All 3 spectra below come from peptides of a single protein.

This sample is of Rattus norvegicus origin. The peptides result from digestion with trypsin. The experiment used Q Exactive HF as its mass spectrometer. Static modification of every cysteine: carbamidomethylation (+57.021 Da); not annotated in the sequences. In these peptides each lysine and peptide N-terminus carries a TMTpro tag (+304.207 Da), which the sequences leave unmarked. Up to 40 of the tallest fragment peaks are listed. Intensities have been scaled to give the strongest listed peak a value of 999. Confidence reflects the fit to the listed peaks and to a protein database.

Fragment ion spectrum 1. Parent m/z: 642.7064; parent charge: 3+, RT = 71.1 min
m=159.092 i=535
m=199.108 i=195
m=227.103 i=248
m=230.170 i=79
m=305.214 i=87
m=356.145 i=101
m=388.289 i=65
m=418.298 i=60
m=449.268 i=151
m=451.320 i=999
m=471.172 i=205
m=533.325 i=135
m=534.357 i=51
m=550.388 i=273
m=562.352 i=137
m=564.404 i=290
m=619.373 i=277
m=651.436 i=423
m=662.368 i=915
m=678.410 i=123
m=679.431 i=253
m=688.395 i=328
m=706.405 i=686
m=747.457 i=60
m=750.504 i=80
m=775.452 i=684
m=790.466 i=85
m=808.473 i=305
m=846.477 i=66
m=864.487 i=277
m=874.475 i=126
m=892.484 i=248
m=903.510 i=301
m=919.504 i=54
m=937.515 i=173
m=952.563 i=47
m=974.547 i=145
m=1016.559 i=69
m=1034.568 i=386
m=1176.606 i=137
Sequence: LDELQASDVTVK
Match confidence: high
Peak assignments: 305.21 whole tag; 418.30 b1; 451.32 y1; 533.33 b2; 550.39 y2; 651.44 y3; 662.37 b3; 688.40 y10-H2O^2; 747.46 a4; 750.50 y4; 775.45 b4; 903.51 b5; 952.56 y6; 974.55 b6; 1176.61 b8

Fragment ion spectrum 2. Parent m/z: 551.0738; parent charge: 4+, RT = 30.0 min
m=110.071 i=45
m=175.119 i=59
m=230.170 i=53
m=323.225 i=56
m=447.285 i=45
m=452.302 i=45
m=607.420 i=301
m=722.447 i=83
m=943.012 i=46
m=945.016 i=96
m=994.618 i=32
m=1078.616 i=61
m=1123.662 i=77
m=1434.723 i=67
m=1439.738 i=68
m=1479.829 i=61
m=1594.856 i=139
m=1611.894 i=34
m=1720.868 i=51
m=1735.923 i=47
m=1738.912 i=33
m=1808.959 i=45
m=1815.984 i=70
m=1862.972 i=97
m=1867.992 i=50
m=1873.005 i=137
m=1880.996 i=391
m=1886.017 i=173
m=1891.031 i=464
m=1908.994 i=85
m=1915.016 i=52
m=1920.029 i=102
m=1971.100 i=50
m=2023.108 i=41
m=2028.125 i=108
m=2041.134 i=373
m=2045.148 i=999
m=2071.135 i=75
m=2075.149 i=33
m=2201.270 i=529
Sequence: EKQELQDDKR
Match confidence: high
Peak assignments: 175.12 y1; 607.42 y2; 722.45 y3; 994.62 b3; 1078.62 y6; 1123.66 b4; 1479.83 b7; 1594.86 b8; 2201.27 parent

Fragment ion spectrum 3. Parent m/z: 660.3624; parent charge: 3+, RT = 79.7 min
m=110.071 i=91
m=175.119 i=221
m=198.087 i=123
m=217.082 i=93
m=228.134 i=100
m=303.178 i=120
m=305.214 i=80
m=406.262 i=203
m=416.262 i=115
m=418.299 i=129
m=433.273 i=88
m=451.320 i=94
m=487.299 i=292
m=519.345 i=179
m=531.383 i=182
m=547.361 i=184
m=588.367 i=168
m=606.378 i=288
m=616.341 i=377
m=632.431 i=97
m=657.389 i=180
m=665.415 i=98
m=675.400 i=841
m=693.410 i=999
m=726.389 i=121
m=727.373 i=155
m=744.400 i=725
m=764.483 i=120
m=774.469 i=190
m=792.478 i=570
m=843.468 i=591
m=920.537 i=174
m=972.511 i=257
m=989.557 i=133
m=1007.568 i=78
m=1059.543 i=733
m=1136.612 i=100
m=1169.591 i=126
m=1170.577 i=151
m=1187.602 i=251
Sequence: TLSSVQSEVQEALQR
Match confidence: high
Peak assignments: 175.12 y1; 217.08 internal SE; 228.13 internal VQ; 303.18 y2; 305.21 whole tag; 406.26 b1; 416.26 y3; 487.30 y4; 519.35 b2; 588.37 b3-H2O; 606.38 b3; 616.34 y5; 665.42 a4; 675.40 b4-H2O; 693.41 b4; 726.39 y6-H2O; 727.37 y6-NH3; 744.40 y6; 764.48 a5; 774.47 b5-H2O; 792.48 b5; 843.47 y7; 920.54 b6; 972.51 y8; 989.56 b7-H2O; 1007.57 b7; 1059.54 y9; 1136.61 b8; 1169.59 y10-H2O; 1170.58 y10-NH3; 1187.60 y10

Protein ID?
Nucleoprotein TPR (Tpr, F1MA98).